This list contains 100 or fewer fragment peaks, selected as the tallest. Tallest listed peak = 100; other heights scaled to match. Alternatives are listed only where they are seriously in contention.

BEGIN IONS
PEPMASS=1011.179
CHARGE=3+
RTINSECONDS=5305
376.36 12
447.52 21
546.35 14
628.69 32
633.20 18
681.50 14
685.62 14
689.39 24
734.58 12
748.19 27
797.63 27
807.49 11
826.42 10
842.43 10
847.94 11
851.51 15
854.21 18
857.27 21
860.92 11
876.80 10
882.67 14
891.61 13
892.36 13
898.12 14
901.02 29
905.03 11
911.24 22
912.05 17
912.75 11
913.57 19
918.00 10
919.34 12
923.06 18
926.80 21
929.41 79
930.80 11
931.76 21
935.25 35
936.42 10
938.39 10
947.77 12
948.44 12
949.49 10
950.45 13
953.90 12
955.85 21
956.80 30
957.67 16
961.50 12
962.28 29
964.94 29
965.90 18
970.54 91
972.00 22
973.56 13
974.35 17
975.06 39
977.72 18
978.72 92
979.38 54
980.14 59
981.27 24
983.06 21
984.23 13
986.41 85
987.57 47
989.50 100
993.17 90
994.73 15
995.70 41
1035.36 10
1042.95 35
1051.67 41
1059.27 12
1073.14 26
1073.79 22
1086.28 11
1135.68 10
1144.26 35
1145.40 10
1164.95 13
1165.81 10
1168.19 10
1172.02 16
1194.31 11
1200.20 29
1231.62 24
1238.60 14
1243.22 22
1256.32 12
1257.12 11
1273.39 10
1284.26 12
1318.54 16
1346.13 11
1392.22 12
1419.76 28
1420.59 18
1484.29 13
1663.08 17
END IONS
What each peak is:
  546.35 y3 +VAK(tmt)
  633.20 y4 +S
  929.41 y7 +PAQ
  986.41 y8 +G
  1144.26 y10 +AS
  1231.62 y11 +S
  1318.54 y12 +S
  1419.76 y13 +T
  1172.02 y22++
  689.39 b4
  1256.32 b9
  628.69 b9++
  857.27 b14++
  901.02 b15++ +S
  980.14 b17++ +SA
  1051.67 b19++ +SG
  1200.20 b22++ +PAQ
  935.25 b16-H2O++
  1042.95 b19-H2O++
  987.57 y8 M+1
  1145.40 y10 M+1
  1420.59 y13 M+1
Candidates:
* (tmt)-EC(cam)VAPHM(ox)ADIGSVTSSASGPAQSVAK(tmt) [0.99]
Elemental formula: C121[13C]8H213N33[15N]2O44S2
Intensity explained: 31%
Cleavages seen: 11 of 25
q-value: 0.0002
Source protein: RRP12-like protein (RRP12, Q5JTH9)
Taxon: Homo sapiens
Measured neutral mass: 3030.515 Da
Residues the ladder does not order: E1-A4, P5-D9, I10-V13, P20-Q22, V24-K26

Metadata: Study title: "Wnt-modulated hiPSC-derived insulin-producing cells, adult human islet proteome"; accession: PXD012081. The sample was sourced from Homo sapiens. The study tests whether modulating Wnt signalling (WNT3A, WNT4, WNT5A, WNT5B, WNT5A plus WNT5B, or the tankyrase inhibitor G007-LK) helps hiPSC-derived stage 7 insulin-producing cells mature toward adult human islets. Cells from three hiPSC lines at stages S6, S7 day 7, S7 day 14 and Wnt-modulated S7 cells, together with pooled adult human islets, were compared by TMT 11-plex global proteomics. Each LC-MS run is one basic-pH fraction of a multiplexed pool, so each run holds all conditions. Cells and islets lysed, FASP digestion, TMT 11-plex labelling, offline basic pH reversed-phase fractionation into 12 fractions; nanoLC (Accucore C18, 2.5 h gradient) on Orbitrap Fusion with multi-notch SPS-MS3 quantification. Recorded for this sample: run type: fraction series; material: hiPSC-derived pancreatic endocrine cells and adult pancreatic islets (mixed in TMT pool); extract: basic pH reversed-phase peptide fraction. The proteins underwent trypsin digestion. For these measurements the instrument was Orbitrap Fusion and fragmentation was done by CID. MS2 resolution: low (0.5 m/z tolerance).